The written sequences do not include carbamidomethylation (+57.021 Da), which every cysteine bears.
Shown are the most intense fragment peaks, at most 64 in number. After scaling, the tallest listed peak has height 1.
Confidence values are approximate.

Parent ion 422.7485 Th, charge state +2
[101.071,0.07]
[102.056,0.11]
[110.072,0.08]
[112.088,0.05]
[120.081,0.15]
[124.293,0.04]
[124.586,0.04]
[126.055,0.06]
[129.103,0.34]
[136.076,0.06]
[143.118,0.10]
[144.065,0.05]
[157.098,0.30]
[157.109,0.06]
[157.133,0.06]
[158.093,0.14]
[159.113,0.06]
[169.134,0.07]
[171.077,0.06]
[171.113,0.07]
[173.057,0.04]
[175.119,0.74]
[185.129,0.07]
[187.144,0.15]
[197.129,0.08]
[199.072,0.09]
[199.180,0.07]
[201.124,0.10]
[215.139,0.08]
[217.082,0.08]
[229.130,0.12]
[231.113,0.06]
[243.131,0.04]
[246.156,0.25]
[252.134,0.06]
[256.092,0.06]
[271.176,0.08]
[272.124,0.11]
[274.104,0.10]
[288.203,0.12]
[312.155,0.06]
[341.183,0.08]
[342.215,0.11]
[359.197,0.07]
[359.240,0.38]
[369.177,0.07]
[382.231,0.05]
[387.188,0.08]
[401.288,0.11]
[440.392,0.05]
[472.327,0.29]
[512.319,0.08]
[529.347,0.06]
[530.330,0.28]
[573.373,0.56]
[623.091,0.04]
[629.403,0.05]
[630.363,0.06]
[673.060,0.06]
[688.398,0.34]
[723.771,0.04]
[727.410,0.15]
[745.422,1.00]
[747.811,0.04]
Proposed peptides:
1. VGDTLLAR - 99%
Calculated mass: 843.4814 Da
Precursor mass error: +1.2 ppm
Protein: Alanine--tRNA ligase (alaS, Q7WHL6)
Taxon: Bordetella bronchiseptica
Precursor neutral mass: 843.482 Da
Fragment annotation:
[101.071,0.07] "?"
[102.056,0.11] "?"
[110.072,0.08] "?"
[112.088,0.05] "immonium R-NH3"
[120.081,0.15] "?"
[124.293,0.04] "?"
[124.586,0.04] "?"
[126.055,0.06] "?"
[129.103,0.34] "a2"
[136.076,0.06] "?"
[143.118,0.10] "?"
[144.065,0.05] "?"
[157.098,0.30] "b2"
[157.109,0.06] "y1-H2O"
[157.133,0.06] "internal LA-CO"
[158.093,0.14] "y1-NH3"
[159.113,0.06] "?"
[169.134,0.07] "?"
[171.077,0.06] "?"
[171.113,0.07] "?"
[173.057,0.04] "internal GD"
[175.119,0.74] "y1"
[185.129,0.07] "internal LA"
[187.144,0.15] "internal TL-CO"
[197.129,0.08] "internal TL-H2O"
[199.072,0.09] "internal DT-H2O"
[199.180,0.07] "?"
[201.124,0.10] "?"
[215.139,0.08] "internal TL"
[217.082,0.08] "internal DT"
[229.130,0.12] "y2-NH3"
[231.113,0.06] "?"
[243.131,0.04] "?"
[246.156,0.25] "y2"
[252.134,0.06] "?"
[256.092,0.06] "internal GDT-H2O"
[271.176,0.08] "?"
[272.124,0.11] "b3"
[274.104,0.10] "internal GDT"
[288.203,0.12] "?"
[312.155,0.06] "?"
[341.183,0.08] "?"
[342.215,0.11] "y3-NH3"
[359.197,0.07] "?"
[359.240,0.38] "y3"
[369.177,0.07] "?"
[382.231,0.05] "?"
[387.188,0.08] "internal GDTL"
[401.288,0.11] "?"
[440.392,0.05] "?"
[472.327,0.29] "y4"
[512.319,0.08] "?"
[529.347,0.06] "?"
[530.330,0.28] "?"
[573.373,0.56] "y5"
[623.091,0.04] "?"
[629.403,0.05] "?"
[630.363,0.06] "?"
[673.060,0.06] "?"
[688.398,0.34] "y6"
[723.771,0.04] "?"
[727.410,0.15] "y7-H2O"
[745.422,1.00] "y7"
[747.811,0.04] "?"

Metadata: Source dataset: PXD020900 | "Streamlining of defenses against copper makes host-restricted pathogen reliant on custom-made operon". The sample material stems from Bordetella bronchiseptica. Recorded for this sample: material: cells; medium: Stainer-Scholte medium. Protease: trypsin. Analysis was carried out on Q Exactive.